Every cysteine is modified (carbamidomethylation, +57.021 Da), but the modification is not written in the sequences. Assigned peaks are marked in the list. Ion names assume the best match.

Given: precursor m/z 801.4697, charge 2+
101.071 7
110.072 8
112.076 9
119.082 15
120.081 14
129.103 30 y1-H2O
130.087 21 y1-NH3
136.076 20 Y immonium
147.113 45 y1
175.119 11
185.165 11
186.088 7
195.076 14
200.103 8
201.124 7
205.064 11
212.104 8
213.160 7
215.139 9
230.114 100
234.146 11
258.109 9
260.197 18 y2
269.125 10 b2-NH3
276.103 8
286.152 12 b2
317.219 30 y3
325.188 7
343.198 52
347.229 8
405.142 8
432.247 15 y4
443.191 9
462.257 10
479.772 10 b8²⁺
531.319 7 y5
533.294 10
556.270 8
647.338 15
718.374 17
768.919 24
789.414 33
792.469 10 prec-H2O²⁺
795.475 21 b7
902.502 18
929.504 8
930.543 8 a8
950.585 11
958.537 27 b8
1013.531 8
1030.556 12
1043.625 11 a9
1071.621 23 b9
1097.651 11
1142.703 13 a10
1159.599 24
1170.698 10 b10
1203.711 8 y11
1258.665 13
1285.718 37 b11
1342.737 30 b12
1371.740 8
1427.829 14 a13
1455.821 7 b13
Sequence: ERIPVSIYLVN[Deamidated]GIK
Estimated probability: 99%
Close rivals: n/a
Modified residues: deamidation on N11 | Theoretical neutral mass: 1600.9188 Da | Error: +3.7 ppm | Backbone bonds with an ion: 9 of 13 | From protein: RNA-binding protein Hfq (hfq, Q9KV11) | Location: 18-31 | Stretches of unproven order: E1-R2, P4-I7

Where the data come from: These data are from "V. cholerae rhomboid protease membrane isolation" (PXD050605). Sample source (organism): Vibrio cholerae O1 biovar El Tor str. N16961. Sample details: strain: N16961; material: membrane fraction; fraction: gel band 10. The protease used was trypsin. The instrument was Orbitrap Fusion Lumos.